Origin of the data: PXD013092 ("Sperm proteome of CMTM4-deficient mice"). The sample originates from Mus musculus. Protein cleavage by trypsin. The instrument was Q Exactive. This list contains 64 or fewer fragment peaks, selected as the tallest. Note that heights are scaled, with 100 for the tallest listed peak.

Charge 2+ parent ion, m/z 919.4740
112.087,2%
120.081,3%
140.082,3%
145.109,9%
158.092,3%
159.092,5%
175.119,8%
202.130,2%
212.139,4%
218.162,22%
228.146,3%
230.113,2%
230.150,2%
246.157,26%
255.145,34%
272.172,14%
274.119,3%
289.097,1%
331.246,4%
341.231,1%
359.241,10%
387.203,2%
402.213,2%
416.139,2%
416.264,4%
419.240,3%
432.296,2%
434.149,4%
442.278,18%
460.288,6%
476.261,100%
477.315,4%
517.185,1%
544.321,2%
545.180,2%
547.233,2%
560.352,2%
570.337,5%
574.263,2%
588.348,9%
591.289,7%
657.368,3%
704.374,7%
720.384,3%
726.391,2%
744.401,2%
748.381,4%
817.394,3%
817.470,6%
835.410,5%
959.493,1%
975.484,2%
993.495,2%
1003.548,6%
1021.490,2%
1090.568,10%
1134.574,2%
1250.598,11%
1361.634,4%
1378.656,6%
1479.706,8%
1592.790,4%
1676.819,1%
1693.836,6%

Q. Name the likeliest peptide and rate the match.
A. {"[+144.1021]-TLTQC[+57.0215]SWLLDGFPR": 0.99}

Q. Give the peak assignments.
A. 112.09: immonium R-NH3; 120.08: immonium F; 145.11: whole tag; 158.09: y1-NH3; 159.09: immonium W; 175.12: y1; 218.16: a1; 230.11: internal TQ; 246.16: b1; 255.15: y2-NH3; 272.17: y2; 274.12: internal SW; 289.10: internal QC[+57.0215]; 331.25: a2; 341.23: b2-H2O; 359.24: b2; 387.20: internal SWL; 402.21: y3-NH3; 416.14: internal C[+57.0215]SW-H2O; 419.24: y3; 432.30: a3; 434.15: internal C[+57.0215]SW; 442.28: b3-H2O; 460.29: b3; 476.26: y4; 547.23: internal C[+57.0215]SWL; 560.35: a4; 570.34: b4-H2O; 574.26: y5-NH3; 588.35: b4; 591.29: y5; 704.37: y6; 720.38: a5; 748.38: b5; 817.39: b6-H2O; 835.41: b6; 993.50: a7; 1021.49: b7; 1090.57: y9; 1134.57: b8; 1250.60: y10; 1361.63: y11-NH3; 1378.66: y11; 1479.71: y12; 1592.79: y13